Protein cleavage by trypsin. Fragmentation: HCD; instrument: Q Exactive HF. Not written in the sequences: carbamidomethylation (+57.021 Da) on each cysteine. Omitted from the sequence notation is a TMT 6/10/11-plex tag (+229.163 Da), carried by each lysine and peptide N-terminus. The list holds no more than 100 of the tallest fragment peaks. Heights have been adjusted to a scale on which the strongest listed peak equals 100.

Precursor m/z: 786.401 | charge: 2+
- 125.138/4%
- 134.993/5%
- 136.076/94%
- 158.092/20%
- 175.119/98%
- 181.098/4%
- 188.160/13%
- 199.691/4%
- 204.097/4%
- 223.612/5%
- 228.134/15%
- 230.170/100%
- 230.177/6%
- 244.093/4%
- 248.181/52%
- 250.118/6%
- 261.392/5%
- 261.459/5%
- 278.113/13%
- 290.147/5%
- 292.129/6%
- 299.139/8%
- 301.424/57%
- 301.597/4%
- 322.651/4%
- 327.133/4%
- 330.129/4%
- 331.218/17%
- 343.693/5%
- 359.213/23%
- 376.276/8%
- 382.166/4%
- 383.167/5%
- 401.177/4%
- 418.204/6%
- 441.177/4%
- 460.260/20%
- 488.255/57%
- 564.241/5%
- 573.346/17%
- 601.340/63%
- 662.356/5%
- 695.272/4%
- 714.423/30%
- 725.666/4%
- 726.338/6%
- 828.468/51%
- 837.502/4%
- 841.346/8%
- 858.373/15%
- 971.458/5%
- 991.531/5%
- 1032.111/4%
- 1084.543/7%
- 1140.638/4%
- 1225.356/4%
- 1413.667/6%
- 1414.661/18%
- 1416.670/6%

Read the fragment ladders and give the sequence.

The precursor ion at m/z 786.401 carries charge 2+, so its neutral mass is 1570.787 Da.

Reading the y ions from the C-terminus, with water plus a proton (19.018) as the start:
y1 175.119: +156.101 = R
y2 290.147: +115.028 = D
y3 418.204: +128.057 = Q
y? 858.373: +440.169 = residues left unassigned
y? 971.458: +113.085 = L/I
y? 1084.543: +113.085 = L/I
Difference between MH+ and the last y ion: 487.25 = a gap consistent with E + E, after taking off the terminal +229.16

b-ion series, N-terminus onward, starting at 1.007 (a proton):
b1 359.213: +358.206 = E with the terminal +229.16
b2 488.255: +129.042 = E
b3 601.340: +113.085 = L/I
b4 714.423: +113.083 = L/I
b5 828.468: +114.045 = N
b6 991.531: +163.063 = Y

b 991.531 plus y 418.204 differs from the neutral mass plus two protons by 163.07 = Y

For the matched peptide, EELINYYQDR, the calculated mass is 1570.783 Da. The ladders do not distinguish L from I.

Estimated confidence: near certain, 99%
Fragment ions: y1 (175.119); y2 (290.147); y3 (418.204); y6 (858.373); y7 (971.458); y8 (1084.543); b1 (359.213); b2 (488.255); b3 (601.340); b4 (714.423); b5 (828.468); b6 (991.531); y1-NH3 (158.092); y3-NH3 (401.177); y4-NH3 (564.241); y6-NH3 (841.346); a1 (331.218); a2 (460.260); a3 (573.346); IN internal (228.134); QD internal (244.093); NY-CO internal (250.118); NY internal (278.113); YQ internal (292.129); YY-CO internal (299.139); YY internal (327.133); NYY internal (441.177); immonium Y (136.076); intact tag (230.170)